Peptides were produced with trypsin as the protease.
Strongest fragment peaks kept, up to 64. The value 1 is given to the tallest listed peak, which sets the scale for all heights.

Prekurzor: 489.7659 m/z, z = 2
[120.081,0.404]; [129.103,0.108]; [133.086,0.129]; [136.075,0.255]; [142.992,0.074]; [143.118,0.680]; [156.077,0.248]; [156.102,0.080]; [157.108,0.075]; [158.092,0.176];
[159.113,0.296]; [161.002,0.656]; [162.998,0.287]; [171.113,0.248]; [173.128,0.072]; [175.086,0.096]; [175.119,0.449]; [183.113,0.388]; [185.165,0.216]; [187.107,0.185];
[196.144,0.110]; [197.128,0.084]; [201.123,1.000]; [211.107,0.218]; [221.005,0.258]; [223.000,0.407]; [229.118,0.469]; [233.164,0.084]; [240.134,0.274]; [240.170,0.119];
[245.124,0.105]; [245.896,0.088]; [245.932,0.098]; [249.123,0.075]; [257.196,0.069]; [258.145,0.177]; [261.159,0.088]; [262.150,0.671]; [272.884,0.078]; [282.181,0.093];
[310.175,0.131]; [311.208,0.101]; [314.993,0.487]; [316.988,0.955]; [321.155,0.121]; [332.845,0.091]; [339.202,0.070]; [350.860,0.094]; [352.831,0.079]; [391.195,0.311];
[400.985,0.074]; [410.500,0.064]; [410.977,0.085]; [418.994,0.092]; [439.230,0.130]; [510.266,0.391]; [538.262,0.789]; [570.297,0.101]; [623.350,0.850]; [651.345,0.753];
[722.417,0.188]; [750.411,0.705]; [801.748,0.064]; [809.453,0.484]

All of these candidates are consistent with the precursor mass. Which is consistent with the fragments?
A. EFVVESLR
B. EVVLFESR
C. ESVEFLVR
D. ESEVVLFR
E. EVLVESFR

EVVLFESR (B). Matched b and y ions: 1 for A, 7 for B, 1 for C, 1 for D and 4 for E.

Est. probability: 0.99
Identified fragments: 175.119 is y1 +R, 262.150 is y2 +S, 391.195 is y3 +E, 538.262 is y4 +F, 651.345 is y5 +L, 750.411 is y6 +V, 229.118 is b2 +EV, 157.108 is y1-H2O, 158.092 is y1-NH3, 245.124 is y2-NH3, 211.107 is b2-H2O, 310.175 is b3-H2O, 201.123 is a2, 120.081 is imm(F)